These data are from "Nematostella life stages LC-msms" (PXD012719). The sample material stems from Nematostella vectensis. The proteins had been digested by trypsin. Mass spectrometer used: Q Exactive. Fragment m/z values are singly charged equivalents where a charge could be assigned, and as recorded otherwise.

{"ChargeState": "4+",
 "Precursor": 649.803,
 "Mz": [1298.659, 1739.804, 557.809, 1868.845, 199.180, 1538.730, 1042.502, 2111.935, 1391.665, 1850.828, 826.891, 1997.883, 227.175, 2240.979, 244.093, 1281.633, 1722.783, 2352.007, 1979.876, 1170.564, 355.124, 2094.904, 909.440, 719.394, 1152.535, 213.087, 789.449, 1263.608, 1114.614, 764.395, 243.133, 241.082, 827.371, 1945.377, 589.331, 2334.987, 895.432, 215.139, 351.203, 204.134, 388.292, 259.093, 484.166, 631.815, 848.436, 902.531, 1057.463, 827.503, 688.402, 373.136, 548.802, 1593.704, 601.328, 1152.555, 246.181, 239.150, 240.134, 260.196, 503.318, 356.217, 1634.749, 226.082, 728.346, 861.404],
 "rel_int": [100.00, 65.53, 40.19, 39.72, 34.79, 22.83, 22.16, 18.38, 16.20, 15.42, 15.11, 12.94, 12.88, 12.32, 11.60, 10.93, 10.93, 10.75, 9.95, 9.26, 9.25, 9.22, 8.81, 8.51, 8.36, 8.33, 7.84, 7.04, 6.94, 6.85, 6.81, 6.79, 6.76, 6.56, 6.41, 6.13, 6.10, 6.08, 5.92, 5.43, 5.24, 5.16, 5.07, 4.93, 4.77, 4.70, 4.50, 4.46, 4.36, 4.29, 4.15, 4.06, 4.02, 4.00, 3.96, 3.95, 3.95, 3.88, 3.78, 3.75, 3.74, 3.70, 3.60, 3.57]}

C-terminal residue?
Lysine (K).

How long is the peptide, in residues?
The peptide has 21 residues.

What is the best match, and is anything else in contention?
LLEENEESNFEREEESEDKIK, probability 99%

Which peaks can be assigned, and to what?
260.196 is y2 | 388.292 is y3 | 503.318 is y4 | 719.394 is y6 | 848.436 is y7 | 631.815 is y10^2 | 1391.665 is y11 | 1538.730 is y12 | 826.891 is y13^2 | 1739.804 is y14 | 1868.845 is y15 | 1997.883 is y16 | 2111.935 is y17 | 2240.979 is y18 | 227.175 is b2 | 356.217 is b3 | 728.346 is b6 | 1722.783 is y14-17 | 861.404 is y14-18^2 | 1850.828 is y15-18 | 1979.876 is y16-18 | 2094.904 is y17-17 | 2352.007 is y19-18 | 199.180 is a2 | 215.139 is internal LE-28 | 226.082 is internal EN-18 | 241.082 is internal EE-18 | 243.133 is internal LE | 244.093 is internal EN | 259.093 is internal EE | 355.124 is internal EEN-18 | 373.136 is internal EEN